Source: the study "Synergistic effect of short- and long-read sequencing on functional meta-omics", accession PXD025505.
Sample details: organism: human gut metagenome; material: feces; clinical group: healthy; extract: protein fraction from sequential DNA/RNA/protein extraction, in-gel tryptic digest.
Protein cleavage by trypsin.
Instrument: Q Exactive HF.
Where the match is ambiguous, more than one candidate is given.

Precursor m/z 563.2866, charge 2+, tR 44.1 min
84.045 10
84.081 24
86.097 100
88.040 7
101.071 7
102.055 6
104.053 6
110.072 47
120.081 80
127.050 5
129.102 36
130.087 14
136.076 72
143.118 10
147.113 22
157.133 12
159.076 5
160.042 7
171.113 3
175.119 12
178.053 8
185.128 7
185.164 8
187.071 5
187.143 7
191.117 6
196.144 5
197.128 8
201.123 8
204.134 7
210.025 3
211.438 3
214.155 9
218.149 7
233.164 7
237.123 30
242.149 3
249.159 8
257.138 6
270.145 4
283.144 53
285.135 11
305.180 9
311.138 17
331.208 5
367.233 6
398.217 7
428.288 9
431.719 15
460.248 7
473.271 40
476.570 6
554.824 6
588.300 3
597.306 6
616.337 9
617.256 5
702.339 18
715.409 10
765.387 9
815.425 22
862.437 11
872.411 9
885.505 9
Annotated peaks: 84.081 (Imm-K-NH3), 86.097 (Imm-L/I), 88.040 (Imm-D), 120.081 (Imm-F), 129.102 (y1-H2O), 130.087 (y1-NH3), 136.076 (Imm-Y), 147.113 (y1), 159.076 (internal-TG), 204.134 (y2), 270.145 (internal-PAT), 283.144 (a2), 305.180 (y3), 311.138 (b2), 473.271 (y5), 588.300 (y6), 702.339 (y7), 815.425 (y8)
Suggested sequence: FYINDPATGK - 90%
Elemental formula: C52H76N12O16; Calculated mass: 1124.5502 Da; Bonds covered: 7 of 9; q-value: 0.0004; Observed mass: 1124.559 Da